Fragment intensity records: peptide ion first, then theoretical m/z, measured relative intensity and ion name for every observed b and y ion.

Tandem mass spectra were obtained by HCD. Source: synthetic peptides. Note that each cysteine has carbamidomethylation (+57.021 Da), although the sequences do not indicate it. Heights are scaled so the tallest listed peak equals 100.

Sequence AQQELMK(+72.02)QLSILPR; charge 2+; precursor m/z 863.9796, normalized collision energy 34
1157.671 100.0% y9
272.172 81.2% y2
385.256 78.8% y3
1270.755 72.3% y10
1026.631 72.0% y8
826.515 64.5% y7
585.372 61.1% y5
200.103 49.1% b2
1399.798 43.9% y11
698.456 40.6% y6
1527.856 38.2% y12
175.119 35.3% y1
328.162 25.0% b3
498.340 18.4% y4
457.204 16.5% b4
570.288 10.1% b5
701.329 7.7% b6
901.445 5.1% b7
1029.503 4.9% b8
1142.587 3.7% b9

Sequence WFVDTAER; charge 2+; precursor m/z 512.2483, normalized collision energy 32
690.342 100.0% y6
175.119 97.4% y1
591.273 57.3% y5
837.410 50.4% y7
476.246 42.0% y4
334.155 24.3% b2
375.199 21.8% y3
304.162 4.6% y2
849.378 1.2% b7
720.335 1.0% b6

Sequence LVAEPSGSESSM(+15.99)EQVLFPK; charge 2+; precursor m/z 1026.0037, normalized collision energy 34
244.166 100.0% y2
213.160 75.9% b2
284.197 50.0% b3
391.234 38.2% y3
819.888 19.8% y15 2+
413.239 17.1% b4
1638.768 16.3% y15
147.113 14.2% y1
1094.555 14.2% y9
1181.587 11.0% y10
504.318 10.2% y4

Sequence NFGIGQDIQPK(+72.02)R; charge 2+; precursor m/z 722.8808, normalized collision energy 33
1013.537 100.0% y8
472.288 49.5% y3
262.119 49.4% b2
319.140 46.2% b3
1183.643 42.9% y10
175.119 34.1% y1
713.430 26.1% y5
828.457 24.7% y6
600.346 17.8% y4
1126.621 14.4% y9
956.516 12.3% y7
432.224 3.2% b4
375.235 2.1% y2
973.474 1.1% b9
489.246 0.9% b5
845.415 0.9% b8
617.304 0.8% b6

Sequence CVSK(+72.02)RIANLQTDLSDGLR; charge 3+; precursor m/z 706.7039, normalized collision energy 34
876.442 100.0% y8
1004.501 82.1% y9
175.119 78.8% y1
1117.585 35.6% y10
775.394 30.2% y7
1231.628 28.5% y11
660.367 28.5% y6
345.224 25.7% y3
288.203 19.7% y2
547.283 19.4% y5

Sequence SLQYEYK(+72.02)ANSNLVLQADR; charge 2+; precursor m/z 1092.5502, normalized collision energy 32
1200.633 100.0% y11
1129.596 67.2% y10
602.326 53.8% y5
175.119 44.8% y1
1400.749 44.1% y12
701.394 43.1% y6
489.242 42.0% y4
329.182 41.0% b3
361.183 38.7% y3
1563.812 38.7% y13
621.288 33.3% b5
201.123 25.3% b2
492.245 23.3% b4
984.467 22.5% b7
1015.553 21.6% y9
290.146 19.9% y2
928.521 16.0% y8
784.351 15.8% b6
1692.855 10.5% y14
814.478 9.0% y7
1055.504 7.9% b8
782.410 5.7% y13 2+
1855.918 5.3% y15
846.931 4.4% y14 2+
1483.706 4.3% b12
700.878 1.9% y12 2+
992.492 0.9% y16 2+
928.463 0.9% y15 2+

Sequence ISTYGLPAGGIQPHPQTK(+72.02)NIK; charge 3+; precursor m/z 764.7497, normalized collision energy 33
829.455 100.0% y15 2+
1134.627 56.2% y9
900.515 49.8% y7
745.410 15.9% y13 2+
780.928 10.6% y14 2+
522.256 9.3% b5
147.113 9.1% y1
914.507 7.8% y17 2+
201.123 7.1% b2
1037.574 6.9% y8
374.240 5.7% y3
885.997 5.0% y16 2+
716.899 4.8% y12 2+
567.817 4.4% y9 2+
1262.685 4.4% y10
1489.780 4.3% b15
1489.812 4.3% y13
1657.902 4.1% y15
675.404 4.0% y5
688.388 3.8% y11 2+
260.197 3.8% y2
574.356 3.3% y4
1560.849 2.7% y14
302.171 2.6% b3
996.039 2.3% y18 2+
519.291 2.0% y8 2+
635.340 1.9% b6
631.846 1.9% y10 2+
1432.791 1.8% y12
450.761 1.3% y7 2+
1375.769 1.3% y11
1090.079 1.2% y20 2+
803.462 1.2% y6
402.235 1.1% y6 2+
1046.563 0.9% y19 2+

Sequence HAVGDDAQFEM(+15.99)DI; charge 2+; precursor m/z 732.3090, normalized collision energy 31
794.343 100.0% b8
209.103 76.9% b2
247.129 52.4% y2
1070.454 47.0% b10
394.164 44.4% y3
308.172 42.2% b3
941.411 40.1% b9
666.284 32.9% b7
595.247 26.2% b6
333.646 17.8% b7 2+
480.220 16.8% b5
471.209 16.5% b9 2+
1332.516 9.0% b12
132.102 9.0% y1
397.675 8.9% b8 2+
670.275 6.5% y5
365.193 5.4% b4
535.731 3.6% b10 2+
1217.489 3.2% b11
666.762 1.1% b12 2+
798.334 1.1% y6

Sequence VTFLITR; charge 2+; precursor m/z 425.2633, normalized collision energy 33
649.403 100.0% y5
502.335 59.3% y4
389.251 44.4% y3
750.451 36.6% y6
175.119 32.6% y1
201.123 21.9% b2
276.167 12.1% y2

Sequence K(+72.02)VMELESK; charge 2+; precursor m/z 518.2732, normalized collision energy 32
736.355 100.0% y6
234.145 37.5% y2
300.192 29.2% b2
835.423 26.0% y7
476.271 16.8% y4
605.314 13.8% y5
147.113 13.1% y1
363.187 11.0% y3
431.232 8.3% b3
560.275 5.4% b4
673.359 2.2% b5
802.401 1.4% b6
889.434 0.6% b7
418.215 0.3% y7 2+
445.220 0.1% b7 2+

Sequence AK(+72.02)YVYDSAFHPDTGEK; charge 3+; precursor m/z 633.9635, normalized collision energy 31
272.160 100.0% b2
646.304 82.3% y6
147.113 69.3% y1
1366.591 41.7% y12
683.799 35.9% y12 2+
783.363 35.8% y7
434.225 34.3% y4
333.177 33.9% y3
733.333 30.1% y13 2+
435.224 29.1% b3
544.754 24.7% y10 2+
276.155 21.4% y2
1203.528 20.4% y11
814.865 20.4% y14 2+
1001.469 17.6% y9
930.432 16.8% y8
1088.501 16.0% y10
602.267 15.3% y11 2+
784.357 11.0% b13 2+
733.833 8.4% b12 2+
697.356 7.1% b5
392.185 6.7% y7 2+
877.389 6.4% b15 2+
349.181 4.2% b5 2+
1465.659 3.0% y13
218.116 3.0% b3 2+
899.415 2.2% b7
914.923 1.6% y15 2+
970.452 1.4% b8
465.719 0.8% y8 2+

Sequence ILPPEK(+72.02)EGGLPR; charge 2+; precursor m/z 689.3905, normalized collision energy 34
576.306 100.0% y10 2+
527.780 23.5% y9 2+
1054.553 18.7% y9
1151.605 17.2% y10
175.119 7.3% y1
828.457 5.5% y7
499.299 4.9% y5
957.500 4.4% y8
628.341 3.9% y6
227.175 3.6% b2
272.172 3.3% y2
442.277 1.0% y4